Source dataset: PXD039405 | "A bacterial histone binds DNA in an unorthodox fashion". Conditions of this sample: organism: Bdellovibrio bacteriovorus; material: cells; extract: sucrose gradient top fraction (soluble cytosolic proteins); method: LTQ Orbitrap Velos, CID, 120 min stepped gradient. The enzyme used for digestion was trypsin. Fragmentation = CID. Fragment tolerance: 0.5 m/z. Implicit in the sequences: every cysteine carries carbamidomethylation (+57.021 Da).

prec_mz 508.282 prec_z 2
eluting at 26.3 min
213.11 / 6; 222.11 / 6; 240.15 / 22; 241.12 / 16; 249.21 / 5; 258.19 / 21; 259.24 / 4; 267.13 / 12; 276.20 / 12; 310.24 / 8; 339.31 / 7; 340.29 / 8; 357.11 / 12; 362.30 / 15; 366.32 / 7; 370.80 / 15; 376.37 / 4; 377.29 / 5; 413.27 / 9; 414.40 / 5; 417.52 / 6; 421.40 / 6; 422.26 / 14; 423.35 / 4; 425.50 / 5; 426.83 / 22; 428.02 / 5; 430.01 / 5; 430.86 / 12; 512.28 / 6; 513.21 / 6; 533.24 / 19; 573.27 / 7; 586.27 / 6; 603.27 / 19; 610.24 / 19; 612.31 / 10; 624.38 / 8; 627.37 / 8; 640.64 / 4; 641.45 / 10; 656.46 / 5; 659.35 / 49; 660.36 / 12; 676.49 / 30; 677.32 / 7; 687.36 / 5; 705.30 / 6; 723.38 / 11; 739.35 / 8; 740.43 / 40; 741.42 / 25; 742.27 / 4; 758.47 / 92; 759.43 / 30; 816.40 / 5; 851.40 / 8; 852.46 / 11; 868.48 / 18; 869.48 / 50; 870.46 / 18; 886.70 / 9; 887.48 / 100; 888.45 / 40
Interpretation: KEVFVHEK 0.99
PTMs: none | Cleavages seen: 7 of 7 | Stretches of unproven order: none
Labelled peaks: 240.15 b2-H2O, 258.19 b2, 276.20 y2, 339.31 b3-H2O, 340.29 b3-NH3, 357.11 b3, 370.80 b6^2 or y6-H2O^2, 413.27 y3, 512.28 y4, 586.27 b5-NH3, 603.27 b5, 659.35 y5, 660.36 y5 M+1, 723.38 b6-NH3, 740.43 b6, 758.47 y6, 759.43 y6 M+1, 851.40 b7-H2O, 852.46 b7-NH3, 869.48 b7, 887.48 y7, 888.45 y7 M+1